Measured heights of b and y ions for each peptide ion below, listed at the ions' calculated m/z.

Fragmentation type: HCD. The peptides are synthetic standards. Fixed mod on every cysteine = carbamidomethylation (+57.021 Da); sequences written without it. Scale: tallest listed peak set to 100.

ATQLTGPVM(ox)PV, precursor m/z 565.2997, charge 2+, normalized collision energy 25
215.139, 100.0 <y2>
301.151, 15.4 <b3>
362.174, 7.7 <y3>
615.317, 15.4 <y6>
716.365, 7.7 <y7>
915.460, 7.7 <b9>

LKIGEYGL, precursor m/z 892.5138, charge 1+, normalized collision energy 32
189.123, 14.0 <y2>
242.186, 100.0 <b2>
352.187, 70.0 <y3>
355.270, 75.0 <b3>
412.292, 12.0 <b4>
538.251, 15.0 <y5>
541.334, 63.0 <b5>
651.335, 62.0 <y6>
704.398, 61.0 <b6>
761.419, 32.0 <b7>
779.430, 62.0 <y7>

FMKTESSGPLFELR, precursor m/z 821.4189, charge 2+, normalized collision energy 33
175.119, 33.0 <y1>
279.116, 5.0 <b2>
288.203, 24.0 <y2>
407.211, 4.0 <b3>
508.259, 18.0 <b4>
564.314, 5.0 <y4>
637.301, 6.0 <b5>
682.364, 76.0 <y12++>
774.451, 15.0 <y6>
831.472, 42.0 <y7>
918.504, 37.0 <y8>
1005.536, 65.0 <y9>
1134.579, 60.0 <y10>
1235.627, 100.0 <y11>
1363.722, 23.0 <y12>

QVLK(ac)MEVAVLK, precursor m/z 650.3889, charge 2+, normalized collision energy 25
147.113, 14.0 <y1>
228.134, 27.0 <b2>
260.197, 27.0 <y2>
341.218, 25.0 <b3>
359.265, 10.0 <y3>
430.302, 15.0 <y4>
471.260, 2.0 <b8++>
480.283, 30.0 <y8++>
511.324, 6.0 <b4>
529.371, 13.0 <y5>
536.825, 68.0 <y9++>
586.360, 4.0 <y10++>
642.364, 11.0 <b5>
658.413, 37.0 <y6>
789.454, 100.0 <y7>
870.475, 2.0 <b7>
941.512, 3.0 <b8>
959.559, 39.0 <y8>
1040.581, 4.0 <b9>
1072.643, 60.0 <y9>
1153.665, 2.0 <b10>
1171.712, 2.0 <y10>

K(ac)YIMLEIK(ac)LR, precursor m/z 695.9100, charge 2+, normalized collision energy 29
175.119, 7.0 <y1>
288.203, 7.0 <y2>
334.176, 63.0 <b2>
447.260, 47.0 <b3>
458.309, 13.0 <y3>
529.326, 2.0 <y8++>
571.393, 20.0 <y4>
578.301, 8.0 <b4>
700.435, 35.0 <y5>
813.519, 56.0 <y6>
944.560, 93.0 <y7>
1057.644, 100.0 <y8>
1220.707, 18.0 <y9>

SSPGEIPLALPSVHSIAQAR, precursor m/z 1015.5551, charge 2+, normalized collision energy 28
175.119, 4.7 <y1>
445.252, 4.7 <y4>
458.188, 18.6 <b5>
533.294, 4.7 <y10++>
571.272, 30.2 <b6>
645.368, 4.7 <y6>
668.325, 2.3 <b7>
730.423, 76.8 <y14++>
782.427, 11.6 <y7>
786.965, 14.0 <y15++>
852.446, 11.6 <b9>
928.523, 55.8 <y18++>
965.530, 18.6 <b10>
1065.580, 100.0 <y10>
1178.664, 27.9 <y11>
1249.701, 11.6 <y12>
1362.785, 2.3 <y13>
1459.838, 83.7 <y14>

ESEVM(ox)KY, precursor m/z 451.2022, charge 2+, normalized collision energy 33
182.081, 26.0 <y1>
217.082, 16.0 <b2>
278.644, 4.0 <y4++>
310.176, 100.0 <y2>
346.124, 3.0 <b3>
457.212, 93.0 <y3>
556.280, 42.0 <y4>
685.323, 16.0 <y5>
772.355, 11.0 <y6>

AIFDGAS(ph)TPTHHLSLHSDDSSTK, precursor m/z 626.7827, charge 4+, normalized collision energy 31
147.113, 41.0 <y1>
185.128, 61.0 <b2>
248.160, 17.0 <y2>
422.225, 27.0 <y4>
438.688, 22.0 <y8++>
439.187, 6.0 <b12+++>
538.746, 7.0 <y10++>
588.283, 11.0 <y16+++>
595.288, 28.0 <y11++>
663.818, 21.0 <y12++>
686.636, 50.0 <y19+++>
739.310, 36.0 <y7>
774.001, 25.0 <y21+++>
831.398, 100.0 <y15++>
876.369, 23.0 <y8>
881.921, 24.0 <y16++>
1029.450, 12.0 <y19++>
1076.485, 15.0 <y10>

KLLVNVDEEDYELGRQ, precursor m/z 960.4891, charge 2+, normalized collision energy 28
147.076, 12.0 <y1>
242.186, 28.0 <b2>
303.178, 7.0 <y2>
355.270, 60.0 <b3>
360.199, 45.0 <y3>
454.339, 100.0 <b4>
456.263, 4.0 <b8++>
473.283, 53.0 <y4>
568.382, 20.0 <b5>
602.326, 25.0 <y5>
659.830, 2.0 <b11++>
667.450, 52.0 <b6>
733.823, 4.0 <y12++>
765.389, 89.0 <y6>
782.477, 38.0 <b7>
839.900, 8.0 <y14++>
880.416, 35.0 <y7>
887.455, 46.0 <b15++>
896.442, 38.0 <y15++>
911.520, 12.0 <b8>
1009.458, 35.0 <y8>
1040.562, 10.0 <b9>
1138.501, 55.0 <y9>
1155.589, 29.0 <b10>
1253.528, 93.0 <y10>
1318.652, 5.0 <b11>
1352.596, 33.0 <y11>
1447.695, 6.0 <b12>
1466.639, 51.0 <y12>
1560.779, 2.0 <b13>
1565.708, 13.0 <y13>
1678.792, 4.0 <y14>

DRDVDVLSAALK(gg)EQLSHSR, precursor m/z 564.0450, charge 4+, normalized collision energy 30
175.119, 5.0 <y1>
200.109, 1.0 <y3++>
243.625, 1.0 <y4++>
262.151, 8.0 <y2>
301.132, 4.0 <b5++>
350.667, 3.0 <b6++>
364.196, 1.0 <y6++>
399.210, 9.0 <y3>
404.555, 3.0 <y9+++>
407.209, 4.0 <b7++>
428.234, 6.0 <y10+++>
428.717, 3.0 <y7++>
450.725, 8.0 <b8++>
451.913, 6.0 <y11+++>
480.923, 8.0 <y12+++>
486.242, 25.0 <y4>
518.618, 4.0 <y13+++>
521.762, 2.0 <b10++>
549.786, 28.0 <y8++>
578.304, 1.0 <b11++>
599.326, 10.0 <y5>
601.258, 68.0 <b5>
606.328, 34.0 <y9++>
641.847, 50.0 <y10++>
677.365, 36.0 <y11++>
700.326, 99.0 <b6>
713.382, 2.0 <y18+++>
720.881, 100.0 <y12++>
727.385, 10.0 <y6>
777.423, 13.0 <y13++>
813.410, 19.0 <b7>
856.427, 15.0 <y7>
884.471, 1.0 <y15++>
900.442, 4.0 <b8>
971.479, 3.0 <b9>
1042.516, 2.0 <b10>
1098.565, 5.0 <y8>
1155.600, 1.0 <b11>
1211.649, 1.0 <y9>